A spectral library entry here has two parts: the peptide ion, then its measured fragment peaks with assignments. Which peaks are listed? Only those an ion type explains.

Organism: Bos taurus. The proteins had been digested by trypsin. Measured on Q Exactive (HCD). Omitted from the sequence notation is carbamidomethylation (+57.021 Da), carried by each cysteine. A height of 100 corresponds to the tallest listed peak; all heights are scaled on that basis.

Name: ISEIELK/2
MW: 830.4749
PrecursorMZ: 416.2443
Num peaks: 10
147.113 100 y1
173.128 82 a2
183.113 83 b2-H2O
201.124 80 b2
260.197 59 y2
312.155 20 b3-H2O
330.164 22 b3
389.240 40 y3
502.319 19 y4
718.398 72 y6
Reliability: 0.90